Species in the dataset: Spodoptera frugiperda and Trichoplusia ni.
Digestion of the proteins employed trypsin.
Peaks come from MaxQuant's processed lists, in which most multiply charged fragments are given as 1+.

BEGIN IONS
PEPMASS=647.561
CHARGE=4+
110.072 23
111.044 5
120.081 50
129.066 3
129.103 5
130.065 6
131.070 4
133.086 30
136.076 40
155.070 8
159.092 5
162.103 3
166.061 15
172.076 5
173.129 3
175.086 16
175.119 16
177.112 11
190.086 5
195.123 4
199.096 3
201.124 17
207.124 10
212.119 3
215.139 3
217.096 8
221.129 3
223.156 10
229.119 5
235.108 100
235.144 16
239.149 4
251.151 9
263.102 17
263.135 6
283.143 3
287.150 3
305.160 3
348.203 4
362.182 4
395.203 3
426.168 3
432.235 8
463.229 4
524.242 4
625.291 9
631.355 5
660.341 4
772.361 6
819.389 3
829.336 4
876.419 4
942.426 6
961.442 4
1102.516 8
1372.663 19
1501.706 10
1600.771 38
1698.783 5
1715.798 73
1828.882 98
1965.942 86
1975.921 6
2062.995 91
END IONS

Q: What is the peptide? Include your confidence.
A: DFYVPHIDVENRPESEVEAWR [99%]

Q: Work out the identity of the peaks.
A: 110.07 is imm H; 120.08 is imm F; 136.08 is imm Y; 159.09 is imm W; 175.12 is y1; 201.12 is int. ID-CO; 223.16 is int. HI-CO; 229.12 is int. ID; 235.11 is a2; 251.15 is int. HI; 263.10 is b2; 348.20 is int. PHI; 426.17 is b3; 432.24 is y3; 463.23 is int. PHID; 660.34 is y5; 772.36 is y6-NH3; 876.42 is y7; 1102.52 is y9; 1372.66 is y11; 1501.71 is y12; 1600.77 is y13; 1698.78 is y14-NH3; 1715.80 is y14; 1828.88 is y15; 1965.94 is y16; 2063.00 is y17

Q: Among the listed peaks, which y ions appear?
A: y1, y3, y5, y7, y9, y11, y12, y13, y14, y15, y16 and y17.

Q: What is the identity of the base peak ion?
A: m/z 235.108 is assigned as a2, that is, the first 2 residues (DF), charge 1+, minus CO.

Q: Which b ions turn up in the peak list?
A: b2 and b3.